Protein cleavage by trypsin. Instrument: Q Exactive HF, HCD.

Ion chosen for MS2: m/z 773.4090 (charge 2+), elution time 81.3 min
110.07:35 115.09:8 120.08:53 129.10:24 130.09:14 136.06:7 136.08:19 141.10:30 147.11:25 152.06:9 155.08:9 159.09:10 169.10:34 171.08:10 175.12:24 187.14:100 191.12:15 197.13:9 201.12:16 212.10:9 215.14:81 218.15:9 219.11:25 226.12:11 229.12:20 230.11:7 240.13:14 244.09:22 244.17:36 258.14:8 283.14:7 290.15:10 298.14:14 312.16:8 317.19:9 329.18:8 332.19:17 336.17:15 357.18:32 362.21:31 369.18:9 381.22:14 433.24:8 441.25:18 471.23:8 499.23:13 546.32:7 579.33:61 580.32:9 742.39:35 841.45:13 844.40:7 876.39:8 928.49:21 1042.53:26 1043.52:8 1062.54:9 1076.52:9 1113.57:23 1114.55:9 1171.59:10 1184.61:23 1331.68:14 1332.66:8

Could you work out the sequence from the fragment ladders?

The 2+ precursor ion, m/z 773.4090, has neutral mass 1544.803 Da.

Starting from water plus a proton (19.018), the y series reads from the C-terminus:
y1 147.11: +128.09 = K
y2 244.17: +97.06 = P
y3 381.22: +137.05 = H
y5 579.33: +198.11 = a gap that could be P + T
y6 742.39: +163.06 = Y
y7 841.45: +99.06 = V
y8 928.49: +87.04 = S
y9 1042.53: +114.04 = N
y10 1113.57: +71.04 = A
y11 1184.61: +71.04 = A
y12 1331.68: +147.07 = F
End of the y ladder to MH+: 214.13 = a gap that could be L/I + T

We read the b series from the N-terminus, starting from a proton (1.007):
b2 215.14: +214.13 = a gap that could be L/I + T
b3 362.21: +147.07 = F
b4 433.24: +71.03 = A

Combined: <214.13>FAANSVY<198.11>HPK. These steps give only the mass of each gap.

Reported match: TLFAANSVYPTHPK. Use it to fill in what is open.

The gap of 214.13 is TL, calculated 214.132.
The gap of 198.11 is PT, calculated 198.100.
Whole peptide: calculated 1544.799 Da, measured 1544.803.

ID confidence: very high, 99%
Fragment ions: 110.07: imm H; 120.08: imm F; 129.10: y1-18; 130.09: y1-17; 136.08: imm Y; 147.11: y1; 187.14: a2; 191.12: internal FA-28; 197.13: b2-18; 215.14: b2; 219.11: internal FA; 244.17: y2; 290.15: internal FAA; 332.19: internal LFA; 336.17: internal PTH; 362.21: b3; 381.22: y3; 433.24: b4; 499.23: internal YPTH; 579.33: y5; 742.39: y6; 841.45: y7; 928.49: y8; 1042.53: y9; 1113.57: y10; 1184.61: y11; 1331.68: y12